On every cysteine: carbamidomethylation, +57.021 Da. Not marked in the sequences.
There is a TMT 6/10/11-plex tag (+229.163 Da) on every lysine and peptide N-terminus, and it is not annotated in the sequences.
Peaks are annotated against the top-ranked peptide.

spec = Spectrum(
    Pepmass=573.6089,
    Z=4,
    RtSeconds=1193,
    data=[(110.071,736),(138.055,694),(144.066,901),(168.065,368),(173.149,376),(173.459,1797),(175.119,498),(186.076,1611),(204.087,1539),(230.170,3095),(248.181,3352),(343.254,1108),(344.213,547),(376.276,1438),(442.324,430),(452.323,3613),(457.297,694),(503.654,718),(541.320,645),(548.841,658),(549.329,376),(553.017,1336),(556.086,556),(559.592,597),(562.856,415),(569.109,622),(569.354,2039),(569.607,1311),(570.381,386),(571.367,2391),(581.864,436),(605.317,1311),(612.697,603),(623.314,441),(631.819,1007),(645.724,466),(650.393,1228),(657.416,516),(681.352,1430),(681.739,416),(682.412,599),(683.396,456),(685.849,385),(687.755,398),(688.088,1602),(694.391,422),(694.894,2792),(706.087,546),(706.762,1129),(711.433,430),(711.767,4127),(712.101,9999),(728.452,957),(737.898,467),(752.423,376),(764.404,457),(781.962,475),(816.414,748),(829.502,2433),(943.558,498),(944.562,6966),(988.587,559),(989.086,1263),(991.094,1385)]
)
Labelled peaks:
- intact tag, 230.17
- b1, 343.25
- y1, 376.28
- y4++, 452.32
- precursor-H2O++++, 569.11
- precursor-NH3++++, 569.35
- precursor-NH3++++ 13C, 569.61
- b3, 571.37
- y7++, 581.86
- y11+++, 612.70
- y12+++, 650.39
- b9++, 694.89
Putative peptide: LLDKNSSGDIGKK
Estimated confidence: firm
Modified residues: only the fixed ones | Calculated mass: 2290.4032 Da | Intensity explained: 25% | Backbone bonds with an ion: 6 of 12 | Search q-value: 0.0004 | From protein: SPARC-related modular calcium-binding protein 2 (SMOC2, Q9H3U7) | Protein positions: 358-370 | Measured neutral mass: 2290.406 Da | Order not fixed by the main ion series: K4-S6, S7-D9, I10-K12

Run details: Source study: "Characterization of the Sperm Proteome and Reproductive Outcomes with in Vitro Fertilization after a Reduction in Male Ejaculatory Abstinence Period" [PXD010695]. This sample is of Homo sapiens origin. The digesting enzyme was trypsin. Measured on Orbitrap Fusion (HCD).